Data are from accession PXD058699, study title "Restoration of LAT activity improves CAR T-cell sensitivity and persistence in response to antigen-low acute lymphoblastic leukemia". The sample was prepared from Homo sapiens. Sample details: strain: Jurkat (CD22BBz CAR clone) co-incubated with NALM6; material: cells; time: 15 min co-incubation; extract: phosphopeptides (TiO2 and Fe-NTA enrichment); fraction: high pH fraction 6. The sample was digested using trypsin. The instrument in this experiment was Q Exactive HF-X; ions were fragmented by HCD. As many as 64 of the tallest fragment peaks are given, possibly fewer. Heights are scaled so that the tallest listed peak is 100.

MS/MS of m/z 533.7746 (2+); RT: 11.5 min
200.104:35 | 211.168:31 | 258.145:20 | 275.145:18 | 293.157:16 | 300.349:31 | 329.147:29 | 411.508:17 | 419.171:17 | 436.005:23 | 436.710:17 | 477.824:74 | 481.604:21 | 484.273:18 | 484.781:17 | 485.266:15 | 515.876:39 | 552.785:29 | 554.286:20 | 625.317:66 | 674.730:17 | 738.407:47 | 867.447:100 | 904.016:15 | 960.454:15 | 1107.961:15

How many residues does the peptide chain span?
Peptide length = 9 residues.

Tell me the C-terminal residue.
R = arginine.

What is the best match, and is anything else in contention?
#1 AQEIAMQNR[Label:13C(6)] | very high, 99%

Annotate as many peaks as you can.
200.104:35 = b2 | 211.168:31 = n/a | 258.145:20 = n/a | 275.145:18 = n/a | 293.157:16 = n/a | 300.349:31 = n/a | 329.147:29 = b3 | 411.508:17 = n/a | 419.171:17 = n/a | 436.005:23 = n/a | 436.710:17 = n/a | 477.824:74 = n/a | 481.604:21 = n/a | 484.273:18 = n/a | 484.781:17 = n/a | 485.266:15 = n/a | 515.876:39 = n/a | 552.785:29 = n/a | 554.286:20 = y4 | 625.317:66 = y5 | 674.730:17 = n/a | 738.407:47 = y6 | 867.447:100 = y7 | 904.016:15 = n/a | 960.454:15 = n/a | 1107.961:15 = n/a

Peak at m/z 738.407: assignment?
m/z 738.407, ion y6, the last 6 residues (IAMQNR), charge 1+.

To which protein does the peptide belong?
Methylcrotonoyl-CoA carboxylase beta chain, mitochondrial (MCCC2, Q9HCC0), residues 156 to 164.

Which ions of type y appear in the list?
y4, y5, y6 and y7.